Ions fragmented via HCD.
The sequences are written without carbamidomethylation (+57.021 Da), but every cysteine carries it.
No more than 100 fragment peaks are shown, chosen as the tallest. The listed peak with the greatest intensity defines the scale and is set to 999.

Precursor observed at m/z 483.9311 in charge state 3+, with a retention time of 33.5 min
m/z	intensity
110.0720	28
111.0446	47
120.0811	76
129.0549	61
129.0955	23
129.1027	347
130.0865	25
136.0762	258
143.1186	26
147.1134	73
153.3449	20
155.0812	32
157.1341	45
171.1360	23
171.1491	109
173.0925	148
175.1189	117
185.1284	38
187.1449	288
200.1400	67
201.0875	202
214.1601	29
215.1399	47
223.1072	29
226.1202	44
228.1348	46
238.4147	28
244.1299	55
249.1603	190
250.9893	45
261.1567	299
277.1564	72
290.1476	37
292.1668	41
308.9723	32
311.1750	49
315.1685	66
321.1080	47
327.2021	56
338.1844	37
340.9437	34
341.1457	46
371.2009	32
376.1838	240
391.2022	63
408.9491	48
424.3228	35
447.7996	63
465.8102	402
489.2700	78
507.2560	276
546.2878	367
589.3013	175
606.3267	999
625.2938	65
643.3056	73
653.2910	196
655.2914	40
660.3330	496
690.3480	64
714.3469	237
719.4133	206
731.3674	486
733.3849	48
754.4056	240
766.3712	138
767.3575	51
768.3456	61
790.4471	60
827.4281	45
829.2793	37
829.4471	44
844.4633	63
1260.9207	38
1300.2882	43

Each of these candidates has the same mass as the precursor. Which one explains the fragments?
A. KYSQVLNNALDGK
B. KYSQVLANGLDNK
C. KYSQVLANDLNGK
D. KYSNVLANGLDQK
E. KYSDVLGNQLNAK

It's B: KYSQVLANGLDNK.

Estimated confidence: 0.99
Fragment matches:
y1 +K: 147.1134
y2 +N: 261.1567
y3 +D: 376.1838
y4 +L: 489.2700
y5 +G: 546.2878
y6 +N: 660.3330
y7 +A: 731.3674
y8 +L: 844.4633
b2 +KY: 292.1668
b4 +SQ: 507.2560
b5 +V: 606.3267
b6 +L: 719.4133
b7 +A: 790.4471
y1-H2O: 129.1027
y1-NH3: 130.0865
y2-NH3: 244.1299
y6-NH3: 643.3056
y7-NH3: 714.3469
y8-NH3: 827.4281
b5-NH3: 589.3013
int. LA-CO: 157.1341
int. LA: 185.1284
int. QV-CO: 200.1400
int. QV: 228.1348
int. SQV: 315.1685
Y immonium: 136.0762